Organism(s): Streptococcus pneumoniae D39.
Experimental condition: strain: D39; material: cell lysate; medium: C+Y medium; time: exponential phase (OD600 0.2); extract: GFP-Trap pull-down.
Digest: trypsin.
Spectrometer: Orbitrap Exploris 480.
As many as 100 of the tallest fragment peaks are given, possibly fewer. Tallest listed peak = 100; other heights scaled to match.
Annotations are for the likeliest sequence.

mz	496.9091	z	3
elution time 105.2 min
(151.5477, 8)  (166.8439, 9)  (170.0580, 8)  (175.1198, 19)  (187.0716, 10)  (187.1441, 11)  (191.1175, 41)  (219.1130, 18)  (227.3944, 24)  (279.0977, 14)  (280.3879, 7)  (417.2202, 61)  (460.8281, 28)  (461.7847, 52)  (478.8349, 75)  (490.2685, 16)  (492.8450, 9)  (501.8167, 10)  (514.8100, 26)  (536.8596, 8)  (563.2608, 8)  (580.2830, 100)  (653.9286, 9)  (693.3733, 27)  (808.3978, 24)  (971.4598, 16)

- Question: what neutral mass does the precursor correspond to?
  The expression (m/z − 1.00728) × 3 evaluates to 1487.705 Da.

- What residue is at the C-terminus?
  Arginine, i.e. R.

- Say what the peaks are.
  - y1 +R, 175.1198
- y3 +NQ, 417.2202
- y4 +Y, 580.2830
- y5 +L, 693.3733
- y6 +D, 808.3978
- y7 +Y, 971.4598
- b2 +AF, 219.1130
- y4-NH3, 563.2608
- a2, 191.1175
- EG internal, 187.0716
- YD internal, 279.0977

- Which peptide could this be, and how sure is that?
  AFEGLYDLYNQR (confident)

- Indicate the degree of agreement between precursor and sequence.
  Error +0.7 ppm vs. calculated m/z 496.9088.

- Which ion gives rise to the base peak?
  At m/z 580.2830 the ion is y4, which denotes the last 4 residues (YNQR), charge 1+.

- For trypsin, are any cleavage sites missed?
  The peptide contains none.